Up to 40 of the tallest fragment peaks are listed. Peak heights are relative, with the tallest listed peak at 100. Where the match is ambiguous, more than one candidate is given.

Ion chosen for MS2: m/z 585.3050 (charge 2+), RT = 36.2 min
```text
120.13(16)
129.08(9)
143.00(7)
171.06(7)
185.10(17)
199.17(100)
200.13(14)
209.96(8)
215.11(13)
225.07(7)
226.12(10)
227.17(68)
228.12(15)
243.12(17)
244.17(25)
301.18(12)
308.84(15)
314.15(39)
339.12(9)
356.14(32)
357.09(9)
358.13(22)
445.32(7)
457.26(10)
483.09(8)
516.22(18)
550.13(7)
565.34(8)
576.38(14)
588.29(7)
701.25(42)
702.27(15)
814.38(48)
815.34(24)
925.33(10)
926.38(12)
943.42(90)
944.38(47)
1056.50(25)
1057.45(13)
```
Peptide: ILELNASDER[Label:13C(6)15N(4)]
Assignment confidence: near certain
PTMs: a heavy SILAC label on R10 | Chemical formula: C42[13C]6H82N10[15N]4O19 | Calculated monoisotopic mass: 1168.5963 Da | Error: -0.8 ppm | Matched intensity: 72% | Bond coverage: 7 of 9 | Protein match: Replication factor C subunit 2 (RFC2, P40348) | Organism: Saccharomyces cerevisiae | Observed mass: 1168.595 Da | Residues the ladder does not order: N5-A6, S7-D8
Peak assignments:
```text
120.13(16) (?)
129.08(9) (?)
143.00(7) (?)
171.06(7) (?)
185.10(17) (y1)
199.17(100) (a2)
200.13(14) (?)
209.96(8) (?)
215.11(13) (?)
225.07(7) (?)
226.12(10) (?)
227.17(68) (b2)
228.12(15) (?)
243.12(17) (?)
244.17(25) (?)
301.18(12) (?)
308.84(15) (?)
314.15(39) (y2)
339.12(9) (?)
356.14(32) (b3)
357.09(9) (b3 13C)
358.13(22) (?)
445.32(7) (?)
457.26(10) (?)
483.09(8) (?)
516.22(18) (y4)
550.13(7) (?)
565.34(8) (b5-H2O)
576.38(14) (prec-H2O^2+)
588.29(7) (?)
701.25(42) (y6)
702.27(15) (y6 13C)
814.38(48) (y7)
815.34(24) (y7 13C)
925.33(10) (y8-H2O)
926.38(12) (y8-NH3)
943.42(90) (y8)
944.38(47) (y8 13C)
1056.50(25) (y9)
1057.45(13) (y9 13C)
```

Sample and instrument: The sample was prepared from Saccharomyces cerevisiae. Proteins were cut into peptides with trypsin. The peptide ions were fragmented by HCD; the mass spectrometer was Orbitrap Fusion. Fragments were measured at unit resolution, so match them within 0.5 m/z.